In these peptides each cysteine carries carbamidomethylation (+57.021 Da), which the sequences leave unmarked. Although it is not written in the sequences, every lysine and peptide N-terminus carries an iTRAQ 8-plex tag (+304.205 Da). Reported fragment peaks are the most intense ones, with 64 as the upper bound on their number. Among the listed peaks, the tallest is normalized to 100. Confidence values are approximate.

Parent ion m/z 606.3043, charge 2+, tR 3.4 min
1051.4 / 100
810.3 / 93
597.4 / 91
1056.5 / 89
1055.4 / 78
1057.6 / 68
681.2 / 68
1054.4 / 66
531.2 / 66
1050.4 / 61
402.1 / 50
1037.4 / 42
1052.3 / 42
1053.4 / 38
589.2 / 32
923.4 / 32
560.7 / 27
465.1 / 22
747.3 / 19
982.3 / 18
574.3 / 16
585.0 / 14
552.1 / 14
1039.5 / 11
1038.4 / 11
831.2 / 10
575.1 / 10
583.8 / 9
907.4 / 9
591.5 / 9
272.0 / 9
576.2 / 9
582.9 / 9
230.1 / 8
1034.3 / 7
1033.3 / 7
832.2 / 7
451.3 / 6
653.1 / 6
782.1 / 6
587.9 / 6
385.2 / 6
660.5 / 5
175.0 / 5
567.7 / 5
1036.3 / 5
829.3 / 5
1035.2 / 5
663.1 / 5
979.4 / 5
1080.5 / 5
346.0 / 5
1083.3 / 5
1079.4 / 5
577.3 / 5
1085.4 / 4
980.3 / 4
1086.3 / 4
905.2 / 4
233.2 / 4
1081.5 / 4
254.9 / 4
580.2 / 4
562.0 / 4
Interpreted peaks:
* 175.0 = y1
* 402.1 = y3
* 531.2 = y4
* 747.3 = y6
* 465.1 = b1
* 552.1 = b2
* 681.2 = b3
* 810.3 = b4
* 923.4 = b5
* 1037.4 = b6
* 272.0 = y2-NH3
* 385.2 = y3-NH3
* 597.4 = precursor-H2O^2+
* 1038.4 = b6 isotope
Peptide: CSEELNR
Assignment confidence: 99%
Mods: only the fixed ones
Elemental formula: C41[13C]7H82N15[15N]O18S
Mass error: +1.8 ppm
Matched intensity: 38%
Backbone bonds with an ion: 6 of 6
Species: Saccharomyces cerevisiae

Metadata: Organism of origin: Saccharomyces cerevisiae. The peptides come from proteins digested with trypsin. Fragmented by CID. The fragment scans are low resolution (about ±0.5 m/z).